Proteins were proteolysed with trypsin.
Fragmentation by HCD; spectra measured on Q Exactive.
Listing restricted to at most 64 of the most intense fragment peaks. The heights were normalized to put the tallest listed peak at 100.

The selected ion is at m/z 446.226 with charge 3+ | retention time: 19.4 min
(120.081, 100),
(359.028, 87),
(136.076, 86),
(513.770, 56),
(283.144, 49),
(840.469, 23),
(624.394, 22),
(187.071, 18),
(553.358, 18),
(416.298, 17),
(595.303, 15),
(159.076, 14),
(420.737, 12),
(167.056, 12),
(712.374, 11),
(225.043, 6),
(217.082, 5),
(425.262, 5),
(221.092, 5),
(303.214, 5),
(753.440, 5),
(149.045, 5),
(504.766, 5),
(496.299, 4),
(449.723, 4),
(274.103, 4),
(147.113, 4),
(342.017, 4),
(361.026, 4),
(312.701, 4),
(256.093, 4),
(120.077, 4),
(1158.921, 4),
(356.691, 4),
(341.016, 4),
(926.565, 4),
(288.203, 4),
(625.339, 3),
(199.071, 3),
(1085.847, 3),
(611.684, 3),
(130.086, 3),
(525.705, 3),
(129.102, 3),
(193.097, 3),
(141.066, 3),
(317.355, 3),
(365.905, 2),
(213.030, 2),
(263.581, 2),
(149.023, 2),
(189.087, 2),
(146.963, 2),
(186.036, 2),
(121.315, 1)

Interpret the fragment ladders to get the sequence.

Precursor m/z 446.226 at 3+ works out to 1335.656 Da neutral mass.

Reading the y ions from the C-terminus, with water plus a proton (19.018) as the start:
y1 147.113: +128.095 = K
y2 303.214: +156.101 = R
y3 416.298: +113.084 = L/I
y4 553.358: +137.060 = H
y5 624.394: +71.036 = A
y6 753.440: +129.046 = E
y7 840.469: +87.029 = S
The gap from the last y ion to the whole peptide (MH+) is 496.19, which corresponds to a stretch that the mass alone does not identify

Partial sequence: [gap 496.19]SEAHLRK. I and L are not distinguished.

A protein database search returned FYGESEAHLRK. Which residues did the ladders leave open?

496.19 = FYGE (calculated 496.196)
Peptide mass: 1335.657 Da (calculated).

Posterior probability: 99%
Fragment assignments: y1 +K at 147.113, y2 +R at 303.214, y3 +L at 416.298, y4 +H at 553.358, y5 +A at 624.394, y5++ at 312.701, y6 +E at 753.440, y7 +S at 840.469, y7++ at 420.737, y9++ +GE at 513.770, y10++ +Y at 595.303, y1-H2O at 129.102, y1-NH3 at 130.086, y9-H2O++ at 504.766, a2 at 283.144, internal GE-CO at 159.076, internal GE at 187.071, internal ES-CO at 189.087, internal YG-CO at 193.097, internal ES-H2O at 199.071, internal ES at 217.082, internal YG at 221.092, internal GES-H2O at 256.093, internal GES at 274.103, Imm-F at 120.081, Imm-Y at 136.076